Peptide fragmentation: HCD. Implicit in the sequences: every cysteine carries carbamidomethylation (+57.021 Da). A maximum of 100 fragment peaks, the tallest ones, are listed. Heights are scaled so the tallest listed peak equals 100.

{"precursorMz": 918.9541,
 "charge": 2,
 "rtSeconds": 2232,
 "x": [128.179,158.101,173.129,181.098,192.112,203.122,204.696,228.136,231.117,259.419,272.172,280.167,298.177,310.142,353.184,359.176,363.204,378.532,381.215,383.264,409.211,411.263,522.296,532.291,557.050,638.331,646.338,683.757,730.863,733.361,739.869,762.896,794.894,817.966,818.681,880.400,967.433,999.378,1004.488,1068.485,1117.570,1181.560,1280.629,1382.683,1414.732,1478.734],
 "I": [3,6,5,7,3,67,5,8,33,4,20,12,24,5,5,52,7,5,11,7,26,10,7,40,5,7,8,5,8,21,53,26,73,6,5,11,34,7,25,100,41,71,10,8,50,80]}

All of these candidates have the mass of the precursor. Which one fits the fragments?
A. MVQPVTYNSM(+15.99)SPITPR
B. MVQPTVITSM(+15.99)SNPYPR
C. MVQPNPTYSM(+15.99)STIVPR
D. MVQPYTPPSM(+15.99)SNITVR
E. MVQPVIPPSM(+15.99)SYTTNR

Result: B, MVQPTVITSM(+15.99)SNPYPR. Match counts for b and y ions: 6 for A, 13 for B, 5 for C, 5 for D and 4 for E.

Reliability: almost certain
Marked peaks: a2 203.122, VQ internal 228.136, b2 231.117, y2 272.172, PTV-H2O internal 280.167, PTV internal 298.177, b3 359.176, PTVI internal 411.263, y4 532.291, b6-H2O 638.331, y5 646.338, y13-H2O^2+ 730.863, y6 733.361, y13^2+ 739.869, y14-H2O^2+ 794.894, y7 880.400, y8 967.433, y9-CH4SO 1004.488, y9 1068.485, y10-CH4SO 1117.570, y10 1181.560, y11 1280.629, y13-CH4SO 1414.732, y13 1478.734